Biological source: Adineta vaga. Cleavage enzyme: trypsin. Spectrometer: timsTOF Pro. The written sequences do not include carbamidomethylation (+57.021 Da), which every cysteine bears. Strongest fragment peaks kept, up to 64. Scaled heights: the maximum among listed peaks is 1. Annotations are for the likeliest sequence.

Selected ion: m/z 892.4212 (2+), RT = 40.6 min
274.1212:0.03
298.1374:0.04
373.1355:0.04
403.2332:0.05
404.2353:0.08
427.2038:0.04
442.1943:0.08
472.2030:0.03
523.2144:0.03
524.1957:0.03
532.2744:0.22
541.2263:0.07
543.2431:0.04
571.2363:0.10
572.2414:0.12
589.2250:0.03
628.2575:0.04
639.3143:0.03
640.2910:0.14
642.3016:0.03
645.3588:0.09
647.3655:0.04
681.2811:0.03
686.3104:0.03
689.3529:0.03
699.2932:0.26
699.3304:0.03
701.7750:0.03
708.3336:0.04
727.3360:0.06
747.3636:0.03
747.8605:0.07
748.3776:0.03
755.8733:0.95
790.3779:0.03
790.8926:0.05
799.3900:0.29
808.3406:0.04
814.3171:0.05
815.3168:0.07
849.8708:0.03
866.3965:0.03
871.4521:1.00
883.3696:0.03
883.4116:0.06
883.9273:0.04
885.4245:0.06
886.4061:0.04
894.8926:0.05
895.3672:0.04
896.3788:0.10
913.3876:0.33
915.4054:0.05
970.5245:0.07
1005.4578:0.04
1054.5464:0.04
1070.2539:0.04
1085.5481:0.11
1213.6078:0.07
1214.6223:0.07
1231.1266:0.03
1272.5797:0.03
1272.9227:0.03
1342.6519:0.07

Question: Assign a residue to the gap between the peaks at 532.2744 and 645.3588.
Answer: That is a gap of 113.0844, so it matches leucine or isoleucine (L/I) (residue mass 113.0841).

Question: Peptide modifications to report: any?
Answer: No modifications to list.

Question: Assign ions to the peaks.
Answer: 871.45 y7, 755.87 y13++, 913.39 b9, 799.39 y14++, 699.29 b7, 532.27 y4, 640.29 internal-PAEQDV, 1085.55 y9, 571.24 b6, 645.36 y5, 442.19 b5, 1342.65 y11, 1213.61 y10, 970.52 y8, 541.23 internal-PAEQD, 883.41 p-H2O++, 814.32 b8, 403.23 y3, 543.24 a6, 298.14 internal-PAE, 373.14 internal-EQD, 790.38 y14-H2O++, 681.28 b7-H2O, 747.36 y13-NH3++, 472.20 internal-EQDV

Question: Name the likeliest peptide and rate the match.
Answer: DASPAEQDVPEIEQQK
Confidence in the match: near certain